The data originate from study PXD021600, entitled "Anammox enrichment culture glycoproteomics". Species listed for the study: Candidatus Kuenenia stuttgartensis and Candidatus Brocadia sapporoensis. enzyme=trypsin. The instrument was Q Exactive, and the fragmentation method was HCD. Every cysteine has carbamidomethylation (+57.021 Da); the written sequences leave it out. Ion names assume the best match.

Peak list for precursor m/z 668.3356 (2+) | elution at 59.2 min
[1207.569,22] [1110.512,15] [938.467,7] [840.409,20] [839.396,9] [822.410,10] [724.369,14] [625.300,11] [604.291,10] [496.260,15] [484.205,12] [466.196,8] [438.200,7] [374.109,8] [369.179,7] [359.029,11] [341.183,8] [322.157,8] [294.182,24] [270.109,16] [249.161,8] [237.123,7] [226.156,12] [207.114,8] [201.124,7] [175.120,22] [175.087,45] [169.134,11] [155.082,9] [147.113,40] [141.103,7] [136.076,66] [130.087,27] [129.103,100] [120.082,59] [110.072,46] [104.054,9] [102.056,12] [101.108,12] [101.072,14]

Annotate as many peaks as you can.
y(1)+ +K at 147.113 | y(2)+ +F at 294.182 | y(3)+ +W[+15.9949] at 496.260 | y(4)+ +E at 625.300 | y(5)+ +V at 724.369 | y(6)+ +D at 839.396 | y(7)+ +V at 938.467 | y(9)+ +GD at 1110.512 | y(10)+ +P at 1207.569 | y(10)++ at 604.291 | b(2)+ +KP at 226.156 | b(8)+ at 840.409 | y(1)-H2O+ at 129.103 | y(1)-NH3+ at 130.087 | b(8)-H2O+ at 822.410 | a(1)+ at 101.108 | int. PG at 155.082 | int. PGD at 270.109 | int. PGDV at 369.179 | int. PGDVD at 484.205 | imm. E at 102.056 | imm. F at 120.082

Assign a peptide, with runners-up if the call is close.
KPGDVDVEW[+15.9949]FK
Reliability: 90%
Competing matches: none close

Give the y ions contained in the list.
y1, y2, y3, y4, y5, y6, y7, y9 and y10.

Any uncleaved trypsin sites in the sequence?
There are none.